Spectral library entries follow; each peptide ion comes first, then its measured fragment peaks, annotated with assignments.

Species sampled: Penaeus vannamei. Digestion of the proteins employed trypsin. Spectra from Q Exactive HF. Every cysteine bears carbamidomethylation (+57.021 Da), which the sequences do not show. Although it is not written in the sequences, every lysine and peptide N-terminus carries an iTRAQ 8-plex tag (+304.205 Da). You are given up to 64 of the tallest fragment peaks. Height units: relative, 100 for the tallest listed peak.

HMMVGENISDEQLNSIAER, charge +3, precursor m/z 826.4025
110.072 26 imm H
133.043 13
136.076 38
139.087 21
141.093 22
143.099 12
145.099 15
147.110 19
149.117 17
155.081 12
156.077 11
157.097 15
175.119 100 y1
185.091 13
201.183 25
203.184 18
205.191 35
213.086 14
219.193 27
221.195 16
223.201 27
237.124 32
253.079 47
270.108 14
287.159 25 b2^2
290.146 54
301.114 10 int(GEN)
305.207 32
352.679 26 b3^2
355.162 23
375.198 22 y3
402.211 17 b4^2
404.275 78
410.265 14
426.198 33
430.721 10 b5^2
442.271 34 b1
451.315 44
495.245 25 b6^2
535.314 53
539.282 19
552.270 52 b7^2
552.368 23
573.311 18 b2
575.317 19 y5
585.409 73
608.807 13 b8^2
689.358 33 y6
704.351 22 b3
719.402 15
722.476 13
802.440 29 y7
803.435 29
809.449 12
819.528 37
930.507 13 y8
946.536 12
947.532 13
989.490 16 b6
1046.508 12
1059.551 11 y9
1103.526 21 b7
1174.573 19 y10
1261.604 39 y11
Reliability: firm